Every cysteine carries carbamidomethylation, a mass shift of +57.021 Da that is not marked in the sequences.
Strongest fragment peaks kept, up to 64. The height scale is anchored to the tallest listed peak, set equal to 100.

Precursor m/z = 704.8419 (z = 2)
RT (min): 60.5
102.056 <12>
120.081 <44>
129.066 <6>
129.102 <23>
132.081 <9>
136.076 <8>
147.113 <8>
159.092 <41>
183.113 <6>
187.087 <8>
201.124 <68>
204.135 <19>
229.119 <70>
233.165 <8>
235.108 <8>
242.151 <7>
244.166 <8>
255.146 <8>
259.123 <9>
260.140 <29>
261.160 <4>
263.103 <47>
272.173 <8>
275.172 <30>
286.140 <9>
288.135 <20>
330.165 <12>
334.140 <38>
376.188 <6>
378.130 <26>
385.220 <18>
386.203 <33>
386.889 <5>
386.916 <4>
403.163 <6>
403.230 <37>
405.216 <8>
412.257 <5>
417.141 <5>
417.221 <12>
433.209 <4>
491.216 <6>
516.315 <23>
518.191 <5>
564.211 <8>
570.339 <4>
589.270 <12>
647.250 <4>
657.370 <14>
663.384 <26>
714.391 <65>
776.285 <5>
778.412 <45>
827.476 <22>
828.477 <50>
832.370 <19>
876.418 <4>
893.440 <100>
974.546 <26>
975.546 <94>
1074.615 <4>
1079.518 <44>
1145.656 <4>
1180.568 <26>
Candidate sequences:
1) VETWDDFIQAGK (very high, 99%)
Elemental formula: C64H93N15O21; Matched intensity: 65%; Bond coverage: 10 of 11; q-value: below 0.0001
Peak labels: 102.056: immonium E; 120.081: immonium F; 129.066: internal-AG; 129.102: y1-H2O; 147.113: y1; 159.092: immonium W; 201.124: a2; 204.135: y2; 229.119: b2; 233.165: internal-FI-CO; 235.108: internal-DF-CO; 242.151: internal-IQ; 260.140: internal-TW-CO; 261.160: internal-FI; 263.103: internal-DF; 275.172: y3; 288.135: internal-TW; 330.165: b3; 376.188: internal-DFI; 378.130: internal-DDF; 385.220: y4-H2O; 386.203: y4-NH3; 403.163: internal-TWD; 403.230: y4; 417.141: internal-WDD; 491.216: internal-DDFI; 516.315: y5; 518.191: internal-TWDD; 564.211: internal-WDDF; 663.384: y6; 778.412: y7; 876.418: y8-NH3; 893.440: y8; 1079.518: y9; 1180.568: y10

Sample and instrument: Sample conditions: organism: Treponema phagedenis; material: cell pellet. Cleaved with trypsin. Instrument of acquisition: Q Exactive.